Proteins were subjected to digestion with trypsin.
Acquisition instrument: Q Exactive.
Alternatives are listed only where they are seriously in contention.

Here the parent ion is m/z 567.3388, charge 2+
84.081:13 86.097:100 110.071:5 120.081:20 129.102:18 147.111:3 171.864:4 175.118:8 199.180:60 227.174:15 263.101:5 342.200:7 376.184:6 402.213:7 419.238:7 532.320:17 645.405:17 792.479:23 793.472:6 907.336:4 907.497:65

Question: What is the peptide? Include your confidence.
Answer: LIDFIIPFR
Estimated probability: 99%

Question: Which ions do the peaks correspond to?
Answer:
86.10  immonium L/I
120.08  immonium F
175.12  y_1
199.18  a_2
227.17  b_2
263.10  internal DF
342.20  b_3
376.18  internal IDF
402.21  y_3-NH3
419.24  y_3
532.32  y_4
645.41  y_5
792.48  y_6
907.50  y_7